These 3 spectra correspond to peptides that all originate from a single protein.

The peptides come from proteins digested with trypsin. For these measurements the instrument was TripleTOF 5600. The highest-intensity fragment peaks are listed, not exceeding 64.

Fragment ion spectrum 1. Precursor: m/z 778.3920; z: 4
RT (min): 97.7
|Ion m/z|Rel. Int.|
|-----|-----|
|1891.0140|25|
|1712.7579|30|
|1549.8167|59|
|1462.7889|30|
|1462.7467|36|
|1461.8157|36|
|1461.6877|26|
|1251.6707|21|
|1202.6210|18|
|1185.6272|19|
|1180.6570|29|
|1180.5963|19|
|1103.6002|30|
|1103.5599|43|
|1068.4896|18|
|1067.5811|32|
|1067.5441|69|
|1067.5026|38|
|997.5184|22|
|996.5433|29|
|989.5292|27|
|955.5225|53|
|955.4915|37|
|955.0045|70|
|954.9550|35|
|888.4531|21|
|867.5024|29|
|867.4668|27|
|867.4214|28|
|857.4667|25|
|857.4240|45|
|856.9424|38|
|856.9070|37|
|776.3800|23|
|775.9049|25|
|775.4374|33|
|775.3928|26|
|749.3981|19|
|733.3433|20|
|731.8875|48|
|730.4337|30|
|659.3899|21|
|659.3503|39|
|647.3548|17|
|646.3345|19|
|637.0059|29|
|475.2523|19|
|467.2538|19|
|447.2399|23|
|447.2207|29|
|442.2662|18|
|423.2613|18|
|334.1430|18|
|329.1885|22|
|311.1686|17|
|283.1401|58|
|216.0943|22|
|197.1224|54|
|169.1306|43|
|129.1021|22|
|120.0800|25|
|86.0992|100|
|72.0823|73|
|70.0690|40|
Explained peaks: Imm-V (72.08); Imm-L/I (86.10); Imm-F (120.08); internal TN (216.09); internal PNA (283.14); b3-H2O (311.17); b3 (329.19); internal GFE (334.14); b4 (442.27); internal ELGF (447.22); internal PNAIA (467.25); y4 (475.25); y18+++ (637.01); b6 (646.33); y6 (659.39); y7 (730.43); y14++ (731.89); b7 (775.39); y16++ (856.94); y8 (867.47); b8 (888.45); y18++ (955.00); y18++ isotope (955.49); b9 (989.53); y9 (996.54); y10 (1067.54); b10 (1103.56); y11 (1180.66); b11-NH3 (1185.63); b11 (1202.62); y12 (1251.67); y14 (1462.79); y15 (1549.82); y18-H2O (1891.01)
Assignment: AKELGFEITNVPVYSPNAIAEHAAIQTAR
Estimated probability: 99%

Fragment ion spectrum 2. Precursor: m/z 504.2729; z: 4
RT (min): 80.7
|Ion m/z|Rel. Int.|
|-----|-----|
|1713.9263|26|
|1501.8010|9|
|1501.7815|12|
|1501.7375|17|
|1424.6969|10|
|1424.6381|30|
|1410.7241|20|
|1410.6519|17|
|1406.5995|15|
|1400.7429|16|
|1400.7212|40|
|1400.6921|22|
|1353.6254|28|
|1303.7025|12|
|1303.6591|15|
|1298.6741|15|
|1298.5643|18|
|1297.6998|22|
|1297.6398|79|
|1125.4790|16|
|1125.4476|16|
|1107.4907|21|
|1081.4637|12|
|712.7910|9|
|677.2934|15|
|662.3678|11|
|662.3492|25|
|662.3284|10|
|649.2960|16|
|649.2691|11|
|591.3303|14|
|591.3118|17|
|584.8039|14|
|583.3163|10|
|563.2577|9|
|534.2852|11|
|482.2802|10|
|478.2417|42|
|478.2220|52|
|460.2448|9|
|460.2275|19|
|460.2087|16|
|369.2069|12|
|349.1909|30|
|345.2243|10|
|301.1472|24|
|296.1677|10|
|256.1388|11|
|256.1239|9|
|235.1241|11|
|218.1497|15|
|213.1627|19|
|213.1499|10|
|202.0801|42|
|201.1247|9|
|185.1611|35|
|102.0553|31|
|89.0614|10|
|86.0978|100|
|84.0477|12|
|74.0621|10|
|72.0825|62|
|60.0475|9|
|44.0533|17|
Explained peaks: Imm-V (72.08); Imm-T (74.06); Imm-L/I (86.10); b2 (202.08); b3 (301.15); y3 (345.22); y4 (482.28); y14+++ (534.29); y5 (583.32); y11 (1303.66); y12 (1400.72); y13 (1501.74); y15 (1713.93)
Assignment: SNVLVTPHTAFYTTHAVR
Estimated probability: 99%

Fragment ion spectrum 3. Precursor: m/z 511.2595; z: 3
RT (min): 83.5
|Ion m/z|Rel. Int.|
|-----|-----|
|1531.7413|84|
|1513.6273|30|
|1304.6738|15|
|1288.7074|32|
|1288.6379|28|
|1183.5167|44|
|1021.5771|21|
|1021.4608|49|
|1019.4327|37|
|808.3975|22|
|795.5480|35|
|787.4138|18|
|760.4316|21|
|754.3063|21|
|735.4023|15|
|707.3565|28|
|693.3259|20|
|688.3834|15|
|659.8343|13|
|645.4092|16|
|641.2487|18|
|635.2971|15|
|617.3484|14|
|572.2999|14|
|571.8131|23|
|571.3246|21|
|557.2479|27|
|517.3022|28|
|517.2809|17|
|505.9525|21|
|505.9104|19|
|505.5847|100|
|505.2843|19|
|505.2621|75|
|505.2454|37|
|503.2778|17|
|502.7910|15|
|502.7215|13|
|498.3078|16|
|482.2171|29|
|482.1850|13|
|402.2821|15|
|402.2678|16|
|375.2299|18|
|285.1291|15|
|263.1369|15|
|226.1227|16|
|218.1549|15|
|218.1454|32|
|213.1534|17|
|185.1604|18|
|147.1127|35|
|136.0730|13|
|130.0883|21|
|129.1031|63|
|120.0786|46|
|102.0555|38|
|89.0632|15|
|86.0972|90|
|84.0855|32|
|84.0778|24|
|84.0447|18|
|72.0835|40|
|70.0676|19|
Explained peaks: Imm-E-H2O (84.04); Imm-L/I (86.10); a1 (102.06); Imm-F (120.08); y1-H2O (129.10); y1-NH3 (130.09); y1 (147.11); y2 (218.15); y4 (402.27); y9++ (502.79); parent-H2O+++ (505.26); parent-NH3+++ (505.58); parent-NH3+++ isotope (505.91); y5 (517.30); b9-NH3++ (557.25); y10++ (571.32); b5-H2O (641.25); y6 (645.41); b12++ (693.33); b6-H2O (754.31); y7 (760.43); b10-H2O (1183.52); y11 (1288.64)
Assignment: ENFHMIDKDAIAK
Estimated probability: 99%

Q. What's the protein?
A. (R)-2-hydroxyisocaproate dehydrogenase (Lreu_1692, A5VM57, Limosilactobacillus reuteri).

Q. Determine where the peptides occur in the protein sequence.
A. AKELGFEITNVPVYSPNAIAEHAAIQTAR (90-118), ENFHMIDKDAIAK (213-225), SNVLVTPHTAFYTTHAVR (291-308).

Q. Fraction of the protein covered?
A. Covered: 60 of 334 residues = 18%.